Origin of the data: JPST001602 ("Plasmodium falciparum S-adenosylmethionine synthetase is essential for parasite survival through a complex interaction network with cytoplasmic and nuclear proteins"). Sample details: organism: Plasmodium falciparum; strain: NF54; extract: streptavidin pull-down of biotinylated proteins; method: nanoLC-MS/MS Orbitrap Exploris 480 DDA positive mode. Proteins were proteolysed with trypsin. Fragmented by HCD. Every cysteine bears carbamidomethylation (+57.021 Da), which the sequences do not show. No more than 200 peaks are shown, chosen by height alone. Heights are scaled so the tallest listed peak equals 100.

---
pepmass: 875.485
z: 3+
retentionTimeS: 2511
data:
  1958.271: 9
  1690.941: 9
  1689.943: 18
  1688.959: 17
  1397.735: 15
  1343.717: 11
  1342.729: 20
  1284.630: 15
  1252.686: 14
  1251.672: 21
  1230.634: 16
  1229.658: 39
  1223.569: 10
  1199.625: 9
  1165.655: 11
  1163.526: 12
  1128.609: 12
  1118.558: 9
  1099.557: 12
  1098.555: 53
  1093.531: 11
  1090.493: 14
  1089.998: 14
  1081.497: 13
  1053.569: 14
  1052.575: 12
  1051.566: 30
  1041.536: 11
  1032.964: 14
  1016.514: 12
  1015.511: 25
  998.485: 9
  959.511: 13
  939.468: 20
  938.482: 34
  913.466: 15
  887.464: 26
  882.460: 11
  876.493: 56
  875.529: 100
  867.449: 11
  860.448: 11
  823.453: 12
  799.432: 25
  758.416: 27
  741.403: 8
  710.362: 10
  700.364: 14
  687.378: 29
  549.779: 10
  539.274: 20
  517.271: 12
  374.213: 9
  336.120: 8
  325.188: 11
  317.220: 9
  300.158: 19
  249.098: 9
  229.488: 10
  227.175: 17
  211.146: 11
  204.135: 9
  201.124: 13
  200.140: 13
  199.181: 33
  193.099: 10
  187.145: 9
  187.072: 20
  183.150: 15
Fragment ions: y3 (317.220); y6 (710.362); y7 (823.453); y8 (938.482); y9 (1051.566); y11 (1251.672); y15 (1688.959); y21(2+) (1199.625); b2 (227.175); b3 (374.213); b9(2+) (517.271); b12(2+) (687.378); y4-NH3(2+) (201.124); b9-H2O (1015.511); b10-H2O (1128.609); b22-H2O(2+) (1230.634); a2 (199.181); int PIN (325.188); int GYD (336.120); b9-H2O isotope (1016.514); y9 isotope (1052.575); y9 2nd isotope (1053.569); y11 isotope (1252.686)
Candidates, best first: {"ILM[Oxidation]GYDVKPINISLIDLEYTAVK": "90%"}
Modifications: oxidation on M3
Explained intensity: 32%
Likely co-fragmented peptide: RVEESVVNQGWITLQEAGINLDR/3 at m/z 876.13, with b6 (700.364); y7 (758.416); b7 (799.432); b8 (913.466); b9 (1041.536); b10 (1098.555); b11 (1284.630); y12 (1342.729)